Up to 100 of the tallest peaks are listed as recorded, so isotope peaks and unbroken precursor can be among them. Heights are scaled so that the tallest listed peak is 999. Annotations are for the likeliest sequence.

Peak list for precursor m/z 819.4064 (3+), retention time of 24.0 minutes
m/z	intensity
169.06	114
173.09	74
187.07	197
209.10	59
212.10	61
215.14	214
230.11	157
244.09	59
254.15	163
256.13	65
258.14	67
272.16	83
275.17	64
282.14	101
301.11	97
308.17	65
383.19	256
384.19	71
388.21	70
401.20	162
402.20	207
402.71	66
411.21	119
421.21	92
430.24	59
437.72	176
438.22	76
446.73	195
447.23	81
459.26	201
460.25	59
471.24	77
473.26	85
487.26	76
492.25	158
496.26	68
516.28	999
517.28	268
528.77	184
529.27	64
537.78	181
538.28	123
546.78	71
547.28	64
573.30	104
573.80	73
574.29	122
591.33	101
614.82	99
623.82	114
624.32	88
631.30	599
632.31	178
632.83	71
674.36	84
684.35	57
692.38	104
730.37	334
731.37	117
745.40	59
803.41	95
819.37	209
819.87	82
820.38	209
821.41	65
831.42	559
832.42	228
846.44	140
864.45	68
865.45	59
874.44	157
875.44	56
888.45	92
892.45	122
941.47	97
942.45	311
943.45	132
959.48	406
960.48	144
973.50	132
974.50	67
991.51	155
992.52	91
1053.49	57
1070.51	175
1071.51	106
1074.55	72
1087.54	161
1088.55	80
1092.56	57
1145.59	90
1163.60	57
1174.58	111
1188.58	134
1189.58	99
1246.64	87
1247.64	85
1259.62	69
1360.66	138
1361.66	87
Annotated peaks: 275.17 is y2 +QK, 459.26 is y4 +PS, 516.28 is y5 +G, 631.30 is y6 +D, 730.37 is y7 +V, 831.42 is y8 +T, 959.48 is y9 +Q, 1087.54 is y10 +Q, 1188.58 is y11 +T, 1259.62 is y12 +A, 1360.66 is y13 +T, 187.07 is b2 +EG, 258.14 is y2-NH3, 173.09 is y3-NH3 2+, 941.47 is y9-H2O, 942.45 is y9-NH3, 471.24 is y9-H2O 2+, 1070.51 is y10-NH3, 169.06 is b2-H2O, 282.14 is b3-H2O, 272.16 is a3, 212.10 is internal TQ-H2O, 230.11 is internal TQ, 447.23 is internal LMTT, 460.25 is y4 iso1, 517.28 is y5 iso1, 632.31 is y6 iso1, 731.37 is y7 iso1, 832.42 is y8 iso1, 943.45 is y9-NH3 iso1, 960.48 is y9 iso1, 1071.51 is y10-NH3 iso1, 1088.55 is y10 iso1, 1189.58 is y11 iso1, 1361.66 is y13 iso1
Interpretation: EGLMTTVH[+57.0215]AVTATQQTVDGPSQK
Certainty: low, 50%
Could also be: EGLM[+57.0215]TTVHAVTATQQTVDGPSQK [very low, 10%]; other [low, 40%]
Localization is not certain.
Neutral mass: 2455.197 Da

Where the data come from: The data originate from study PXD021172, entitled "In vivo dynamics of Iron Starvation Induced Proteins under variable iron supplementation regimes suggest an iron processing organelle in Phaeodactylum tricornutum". Species: Phaeodactylum tricornutum. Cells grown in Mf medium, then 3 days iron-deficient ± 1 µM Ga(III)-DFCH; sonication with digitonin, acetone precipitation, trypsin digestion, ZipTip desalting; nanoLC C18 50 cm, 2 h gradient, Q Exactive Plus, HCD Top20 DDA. Sample conditions: material: cells. Protease for the digest: trypsin. MS/MS acquired on Q Exactive Plus.